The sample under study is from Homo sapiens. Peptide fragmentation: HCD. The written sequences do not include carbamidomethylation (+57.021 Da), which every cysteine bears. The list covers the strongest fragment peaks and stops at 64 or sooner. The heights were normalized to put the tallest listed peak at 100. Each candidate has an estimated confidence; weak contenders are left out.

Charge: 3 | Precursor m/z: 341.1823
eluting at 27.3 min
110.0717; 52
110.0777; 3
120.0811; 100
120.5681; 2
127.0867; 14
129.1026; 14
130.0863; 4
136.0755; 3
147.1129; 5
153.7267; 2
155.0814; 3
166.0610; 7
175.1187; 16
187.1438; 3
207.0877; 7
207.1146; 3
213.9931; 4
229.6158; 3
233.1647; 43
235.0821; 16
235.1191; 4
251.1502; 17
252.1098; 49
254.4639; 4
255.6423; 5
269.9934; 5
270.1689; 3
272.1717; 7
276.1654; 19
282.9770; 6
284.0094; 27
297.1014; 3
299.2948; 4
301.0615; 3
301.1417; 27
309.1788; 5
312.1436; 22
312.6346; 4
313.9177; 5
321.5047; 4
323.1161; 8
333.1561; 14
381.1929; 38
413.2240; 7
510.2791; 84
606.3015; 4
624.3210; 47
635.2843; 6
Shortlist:
1) FIHNPHTR	0.99
Theoretical neutral mass: 1020.5253 Da; Error: -0.3 ppm; Backbone bonds with an ion: 6 of 7; Protein match: BBSome complex member BBS2 (BBS2, Q9BXC9); Residues: 41-48; Measured neutral mass: 1020.525 Da
Fragment ions:
110.07,Imm-H
120.08,Imm-F
175.12,y1
207.11,y3^2
233.16,a2
235.12,int PH
251.15,int IH
252.11,int HN
254.46,y6^3
255.64,y4^2
276.17,y2
381.19,y6^2
413.22,y3
510.28,y4
624.32,y5